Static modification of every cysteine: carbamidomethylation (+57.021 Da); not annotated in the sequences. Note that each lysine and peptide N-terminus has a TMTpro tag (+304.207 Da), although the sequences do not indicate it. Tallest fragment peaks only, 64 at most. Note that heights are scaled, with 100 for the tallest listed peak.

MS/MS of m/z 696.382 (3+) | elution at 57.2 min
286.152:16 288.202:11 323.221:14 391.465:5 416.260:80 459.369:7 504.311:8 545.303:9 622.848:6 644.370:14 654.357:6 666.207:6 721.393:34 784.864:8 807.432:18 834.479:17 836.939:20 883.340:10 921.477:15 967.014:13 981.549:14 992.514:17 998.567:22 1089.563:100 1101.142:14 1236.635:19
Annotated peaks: 1089.563 y9+ | 416.260 y3+ | 721.393 b4-NH3+ | 998.567 b6+ | 1236.635 y10+ | 807.432 y6+ | 834.479 b5-NH3+ | 992.514 y8+ | 286.152 y2-NH3+ | 921.477 y7+ | 981.549 b6-NH3+ | 644.370 y5+ | 545.303 y4+
Interpretation: GRYGLFPANYVELRQ, probability 0.99
PTMs: only the fixed ones; Chemical formula: C90[13C]7H148N24[15N]2O25; Protein: Src substrate cortactin (CTTN, Q14247); Measured neutral mass: 2086.124 Da

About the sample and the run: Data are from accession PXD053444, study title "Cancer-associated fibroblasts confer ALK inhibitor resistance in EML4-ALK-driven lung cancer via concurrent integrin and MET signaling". The sample was taken from Homo sapiens. Experimental condition: run type: fraction series; extract: whole proteome (no phospho-enrichment); tmt channels: vehicle (DMSO) or ALK inhibitor (AL1), monoculture or coculture with fibroblasts, 4 replicates each; fraction: 22. The proteins were cleaved with trypsin. Instrument for these spectra: Q Exactive.